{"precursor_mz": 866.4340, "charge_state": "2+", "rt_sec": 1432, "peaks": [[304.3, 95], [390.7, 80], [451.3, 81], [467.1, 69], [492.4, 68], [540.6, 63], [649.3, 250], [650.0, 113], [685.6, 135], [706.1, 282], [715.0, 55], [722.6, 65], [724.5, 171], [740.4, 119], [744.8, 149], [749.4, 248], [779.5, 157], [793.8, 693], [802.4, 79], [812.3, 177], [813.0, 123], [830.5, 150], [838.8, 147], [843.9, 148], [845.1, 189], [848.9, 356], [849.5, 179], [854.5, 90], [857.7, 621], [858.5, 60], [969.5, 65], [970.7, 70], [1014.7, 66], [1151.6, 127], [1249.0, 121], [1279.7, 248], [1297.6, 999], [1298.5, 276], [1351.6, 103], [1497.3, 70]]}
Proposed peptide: AYSLPTETEEQKAHK (prob. 99%)
Formula: C75H118N20O27 | Calculated mass: 1730.8475 Da | Protein: Sugar ABC transporter substrate-binding protein (CPZ25_011940, A0A4V1GM45) | Observed mass: 1730.853 Da
Ion assignments: b3-H2O = 304.3, y11++ = 649.3, y12++ = 706.1, y6-H2O = 722.6, y6 = 740.4, y13++ = 749.4, b14++ = 793.8, precursor-H2O++ = 857.7, y8 = 970.7, y11-H2O = 1279.7, y11 = 1297.6, y11 M+1 = 1298.5

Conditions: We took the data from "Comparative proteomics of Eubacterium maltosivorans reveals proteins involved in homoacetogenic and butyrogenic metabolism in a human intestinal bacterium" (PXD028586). This one is from Eubacterium maltosivorans. Recorded for this sample: material: cells; time: late exponential phase. Proteolysis: trypsin. Peptides were fragmented with CID and the spectra were recorded on LTQ Orbitrap. Fragments were measured at unit resolution, so match them within 0.5 m/z.